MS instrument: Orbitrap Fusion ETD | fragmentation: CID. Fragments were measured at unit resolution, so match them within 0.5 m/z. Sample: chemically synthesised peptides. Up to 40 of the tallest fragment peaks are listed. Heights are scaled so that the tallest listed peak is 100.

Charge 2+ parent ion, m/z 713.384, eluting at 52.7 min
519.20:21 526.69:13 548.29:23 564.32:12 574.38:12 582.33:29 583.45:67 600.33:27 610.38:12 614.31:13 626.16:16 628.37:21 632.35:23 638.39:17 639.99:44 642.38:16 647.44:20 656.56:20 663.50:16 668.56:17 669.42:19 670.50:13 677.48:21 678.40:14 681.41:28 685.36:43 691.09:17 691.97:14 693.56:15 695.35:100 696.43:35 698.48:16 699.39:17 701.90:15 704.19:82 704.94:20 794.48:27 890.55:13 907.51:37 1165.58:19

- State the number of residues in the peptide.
  Peptide length = 12 residues.

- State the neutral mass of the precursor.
  1424.753 Da. Working: subtract the proton mass 1.00728 from the m/z, then multiply by 2.

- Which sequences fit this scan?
  QRDPLALIEELE (confident)

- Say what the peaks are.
  704.19 p-18^2 | 583.45 b10^2 | 639.99 b11^2 | 907.51 b8 | 582.33 a5 | 681.41 b6 | 794.48 b7 | 632.35 y5 | 519.20 y4 | 1165.58 b10 | 890.55 b8-17 | 614.31 y5-18 | 610.38 b5